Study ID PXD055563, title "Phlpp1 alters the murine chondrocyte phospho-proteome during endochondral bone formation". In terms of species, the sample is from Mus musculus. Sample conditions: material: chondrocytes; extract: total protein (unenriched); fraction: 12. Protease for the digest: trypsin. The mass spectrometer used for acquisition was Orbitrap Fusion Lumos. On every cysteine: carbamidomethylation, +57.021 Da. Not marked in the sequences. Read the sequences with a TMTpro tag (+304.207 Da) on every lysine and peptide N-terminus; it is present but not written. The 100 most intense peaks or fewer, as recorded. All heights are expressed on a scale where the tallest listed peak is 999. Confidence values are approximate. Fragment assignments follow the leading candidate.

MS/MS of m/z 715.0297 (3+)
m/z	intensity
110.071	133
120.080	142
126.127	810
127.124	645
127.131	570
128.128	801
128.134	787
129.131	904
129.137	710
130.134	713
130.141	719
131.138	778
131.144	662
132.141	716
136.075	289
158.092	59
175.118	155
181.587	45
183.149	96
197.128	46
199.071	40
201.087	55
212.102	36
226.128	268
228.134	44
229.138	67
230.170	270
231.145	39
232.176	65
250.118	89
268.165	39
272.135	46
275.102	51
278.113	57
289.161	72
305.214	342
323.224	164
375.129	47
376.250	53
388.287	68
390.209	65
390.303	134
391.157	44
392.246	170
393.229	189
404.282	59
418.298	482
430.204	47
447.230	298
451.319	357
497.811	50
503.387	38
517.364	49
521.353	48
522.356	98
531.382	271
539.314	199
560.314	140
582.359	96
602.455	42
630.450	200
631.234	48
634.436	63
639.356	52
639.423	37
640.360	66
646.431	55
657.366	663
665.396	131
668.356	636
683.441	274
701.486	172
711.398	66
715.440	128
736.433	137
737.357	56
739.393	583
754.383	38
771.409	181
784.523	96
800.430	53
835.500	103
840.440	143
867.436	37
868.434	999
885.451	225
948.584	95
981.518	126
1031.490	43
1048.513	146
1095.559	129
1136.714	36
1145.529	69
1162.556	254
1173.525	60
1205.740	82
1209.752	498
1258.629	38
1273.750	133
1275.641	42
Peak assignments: 120.080 is immonium F; 126.127 is reporter; 127.124 is reporter; 127.131 is reporter; 128.128 is reporter; 128.134 is reporter; 129.131 is reporter; 129.137 is reporter; 130.134 is reporter; 130.141 is reporter; 131.138 is reporter; 131.144 is reporter; 132.141 is reporter; 136.075 is immonium Y; 158.092 is y_1-NH3; 175.118 is y_1; 201.087 is internal-EA; 212.102 is internal-NP; 228.134 is internal-IN; 250.118 is internal-NY-CO; 268.165 is internal-PLG; 272.135 is y_3-NH3; 278.113 is internal-NY; 289.161 is y_3; 305.214 is tag ion; 390.209 is y_4; 392.246 is b_1; 430.204 is y_5-NH3; 447.230 is y_5; 539.314 is b_2; 560.314 is y_6; 639.356 is y_7-H2O; 640.360 is a_3; 657.366 is y_7; 668.356 is b_3; 711.398 is a_4; 739.393 is b_4; 754.383 is y_8-NH3; 771.409 is y_8; 840.440 is a_5; 867.436 is y_9-H2O; 868.434 is b_5; 885.451 is y_9; 981.518 is b_6; 1031.490 is y_10-NH3; 1048.513 is y_10; 1095.559 is b_7; 1145.529 is y_11-NH3; 1162.556 is y_11; 1258.629 is b_8; 1275.641 is y_12
Likeliest peptide: SFEAEINYNNPLGTGGR (confidence 0.99)
Modifications: only the fixed ones | Chemical formula: C87[13C]7H144N24[15N]2O31 | Calculated monoisotopic mass: 2142.0666 Da | Error: +0.3 ppm | Species: Mus musculus | Measured neutral mass: 2142.067 Da | Stretches of unproven order: none